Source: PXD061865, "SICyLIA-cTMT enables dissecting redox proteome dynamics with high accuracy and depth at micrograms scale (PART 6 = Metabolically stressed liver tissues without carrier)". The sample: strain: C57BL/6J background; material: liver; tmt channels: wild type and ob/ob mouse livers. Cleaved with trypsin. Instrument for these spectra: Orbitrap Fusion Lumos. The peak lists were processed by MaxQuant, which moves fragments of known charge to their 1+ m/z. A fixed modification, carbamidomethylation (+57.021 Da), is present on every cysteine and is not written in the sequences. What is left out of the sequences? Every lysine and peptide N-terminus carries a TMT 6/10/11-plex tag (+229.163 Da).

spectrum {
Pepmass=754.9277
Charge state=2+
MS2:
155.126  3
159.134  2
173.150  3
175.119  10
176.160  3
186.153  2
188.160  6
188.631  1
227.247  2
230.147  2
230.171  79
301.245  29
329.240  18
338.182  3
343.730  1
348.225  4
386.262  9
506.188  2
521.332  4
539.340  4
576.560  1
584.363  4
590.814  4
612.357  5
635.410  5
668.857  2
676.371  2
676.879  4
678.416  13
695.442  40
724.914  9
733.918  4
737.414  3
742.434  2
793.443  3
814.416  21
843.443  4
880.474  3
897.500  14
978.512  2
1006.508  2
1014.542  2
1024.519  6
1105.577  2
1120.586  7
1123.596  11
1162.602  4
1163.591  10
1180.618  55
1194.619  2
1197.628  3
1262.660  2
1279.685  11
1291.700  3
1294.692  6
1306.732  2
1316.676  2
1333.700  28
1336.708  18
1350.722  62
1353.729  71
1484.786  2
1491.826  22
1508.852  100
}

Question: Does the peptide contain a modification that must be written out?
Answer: Modifications to report: none.

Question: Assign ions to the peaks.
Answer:
m/z 175.119: y1
m/z 230.171: whole tag
m/z 301.245: a1
m/z 329.240: b1
m/z 338.182: y2
m/z 386.262: b2
m/z 584.363: a4
m/z 590.814: y8(2+)
m/z 612.357: b4
m/z 678.416: y3-17
m/z 695.442: y3
m/z 793.443: y4-17
m/z 814.416: b6
m/z 880.474: y5-17
m/z 897.500: y5
m/z 1105.577: y7-18
m/z 1123.596: y7
m/z 1162.602: y8-18
m/z 1163.591: y8-17
m/z 1180.618: y8
m/z 1508.852: precursor

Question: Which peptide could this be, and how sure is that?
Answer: VGPESDKYR, 99%

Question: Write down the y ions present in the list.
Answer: y1, y2, y3, y5, y7 and y8.

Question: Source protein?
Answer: Fibrinogen gamma chain (Fgg, Q8VCM7), residues 292 to 300.

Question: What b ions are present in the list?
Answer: b1, b2, b4 and b6.